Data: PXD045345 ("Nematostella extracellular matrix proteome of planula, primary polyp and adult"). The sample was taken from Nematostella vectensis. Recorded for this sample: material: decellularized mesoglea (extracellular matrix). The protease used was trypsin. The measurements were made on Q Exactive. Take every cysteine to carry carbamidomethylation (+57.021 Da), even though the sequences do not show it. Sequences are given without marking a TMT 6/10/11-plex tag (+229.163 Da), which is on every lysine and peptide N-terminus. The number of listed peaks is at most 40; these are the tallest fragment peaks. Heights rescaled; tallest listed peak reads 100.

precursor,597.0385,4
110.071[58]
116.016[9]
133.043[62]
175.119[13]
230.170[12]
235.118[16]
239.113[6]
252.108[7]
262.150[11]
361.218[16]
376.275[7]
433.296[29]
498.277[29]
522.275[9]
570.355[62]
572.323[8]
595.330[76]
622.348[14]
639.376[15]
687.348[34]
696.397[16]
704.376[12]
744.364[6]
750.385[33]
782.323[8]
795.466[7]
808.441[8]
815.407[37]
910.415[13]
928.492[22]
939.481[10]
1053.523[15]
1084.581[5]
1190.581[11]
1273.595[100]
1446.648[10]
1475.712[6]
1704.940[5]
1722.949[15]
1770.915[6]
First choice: YEDICPSTHNMNVPHVSR
Probability: 0.99
Next best: none close
Calculated monoisotopic mass: 2384.1204 Da
Error: +1.9 ppm
From protein: Eukaryotic translation initiation factor 5A (NEMVEDRAFT_v1g176002, A7T0N1)
Order not fixed by the main ion series: Y1-E2, D3-I4, P6-T8, N12-V13
Peak assignments:
110.071[58] imm(H)
116.016[9] ?
133.043[62] imm(C(cam))
175.119[13] y1
230.170[12] tag ion
235.118[16] ?
239.113[6] ?
252.108[7] ?
262.150[11] y2
361.218[16] y3
376.275[7] ?
433.296[29] ?
498.277[29] y4
522.275[9] b2
570.355[62] ?
572.323[8] ?
595.330[76] y5
622.348[14] ?
639.376[15] ?
687.348[34] ?
696.397[16] ?
704.376[12] ?
744.364[6] ?
750.385[33] b4
782.323[8] ?
795.466[7] ?
808.441[8] y7
815.407[37] ?
910.415[13] b5
928.492[22] ?
939.481[10] y8
1053.523[15] y9
1084.581[5] ?
1190.581[11] y10
1273.595[100] ?
1446.648[10] b10
1475.712[6] y13
1704.940[5] ?
1722.949[15] ?
1770.915[6] ?